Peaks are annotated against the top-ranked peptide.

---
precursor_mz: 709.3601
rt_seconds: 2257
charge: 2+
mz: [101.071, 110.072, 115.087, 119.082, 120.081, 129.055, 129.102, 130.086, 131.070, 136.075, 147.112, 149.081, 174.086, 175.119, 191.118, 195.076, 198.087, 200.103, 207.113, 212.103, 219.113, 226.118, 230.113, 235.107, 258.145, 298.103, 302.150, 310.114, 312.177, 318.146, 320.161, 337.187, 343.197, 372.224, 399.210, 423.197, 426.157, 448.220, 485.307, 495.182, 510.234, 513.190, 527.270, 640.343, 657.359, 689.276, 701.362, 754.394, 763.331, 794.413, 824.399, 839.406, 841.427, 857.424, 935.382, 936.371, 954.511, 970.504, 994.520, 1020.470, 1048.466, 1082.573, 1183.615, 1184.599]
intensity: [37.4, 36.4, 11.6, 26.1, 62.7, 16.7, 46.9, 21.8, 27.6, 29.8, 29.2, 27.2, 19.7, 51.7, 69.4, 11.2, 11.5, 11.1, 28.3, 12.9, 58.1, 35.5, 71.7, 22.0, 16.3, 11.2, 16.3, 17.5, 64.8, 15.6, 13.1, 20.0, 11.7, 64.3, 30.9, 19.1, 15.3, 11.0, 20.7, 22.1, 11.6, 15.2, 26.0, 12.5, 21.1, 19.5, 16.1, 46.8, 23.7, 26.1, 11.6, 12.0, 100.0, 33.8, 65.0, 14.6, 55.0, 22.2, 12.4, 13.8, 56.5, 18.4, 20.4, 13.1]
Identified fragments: no assignments
Candidate peptides: no peptide assigned
Precursor neutral mass: 1416.706 Da

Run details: The sample under study is from Homo sapiens. The proteins had been digested by trypsin. The fragmentation method was HCD, and the measurements were made on Q Exactive.